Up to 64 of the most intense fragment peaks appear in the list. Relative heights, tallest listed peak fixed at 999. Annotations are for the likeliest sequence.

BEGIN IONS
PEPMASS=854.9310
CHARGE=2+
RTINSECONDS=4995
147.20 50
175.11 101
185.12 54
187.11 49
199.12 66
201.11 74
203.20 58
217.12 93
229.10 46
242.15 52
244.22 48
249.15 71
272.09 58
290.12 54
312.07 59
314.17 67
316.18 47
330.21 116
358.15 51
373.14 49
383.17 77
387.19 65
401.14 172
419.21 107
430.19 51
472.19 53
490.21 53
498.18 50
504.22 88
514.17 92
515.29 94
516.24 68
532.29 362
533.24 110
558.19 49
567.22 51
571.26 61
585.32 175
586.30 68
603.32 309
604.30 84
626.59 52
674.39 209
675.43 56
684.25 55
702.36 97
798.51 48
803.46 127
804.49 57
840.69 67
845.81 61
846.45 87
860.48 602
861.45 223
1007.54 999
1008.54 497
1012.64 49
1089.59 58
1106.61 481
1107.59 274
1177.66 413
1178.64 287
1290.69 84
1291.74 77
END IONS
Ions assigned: 674.39 is y6, 803.46 is y7, 860.48 is y8, 1007.54 is y9, 1106.61 is y10, 1177.66 is y11, 1290.69 is y12, 203.20 is b2, 290.12 is b3, 419.21 is b4, 702.36 is b7, 515.29 is y4-NH3, 1089.59 is y10-NH3, 185.12 is b2-H2O, 272.09 is b3-H2O, 401.14 is b4-H2O, 514.17 is b5-H2O, 585.32 is b6-H2O, 684.25 is b7-H2O, 504.22 is a5, 175.11 is y1 or a2, 532.29 is b5 or y4, 603.32 is b6 or y5, 586.30 is b6-H2O isotope, 675.43 is y6 isotope, 804.49 is y7 isotope, 861.45 is y8 isotope, 1008.54 is y9 isotope, 1107.59 is y10 isotope, 1178.64 is y11 isotope, 1291.74 is y12 isotope
Suggested sequence: SDSELAVFGEAAPFLR
Confidence: 99%
Calculated monoisotopic mass: 1707.8468 Da | Error: +0.4 ppm | Intensity explained: 75% | Backbone bonds with an ion: 9 of 15 | Protein: Myosin-2 (MYH2, Q9UKX2) | Organism: Homo sapiens | Termini: one end was not made by the enzyme

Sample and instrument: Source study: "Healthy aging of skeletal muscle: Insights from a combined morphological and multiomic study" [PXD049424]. The origin of the sample is Homo sapiens. Label-free proteomic profiling of healthy human skeletal muscle biopsies from two groups, to describe molecular differences in muscle under physiological conditions. The proteomes of the two groups were compared as part of a combined morphological, transcriptomic and proteomic study. Sample details: material: skeletal muscle biopsy; clinical group: healthy (no neuromuscular disorder); extract: whole tissue protein lysate, tryptic digest. Peptides were produced with trypsin as the protease. The measurements used Orbitrap Fusion Lumos as the mass spectrometer and HCD for fragmentation. MS2 resolution: low (0.5 m/z tolerance).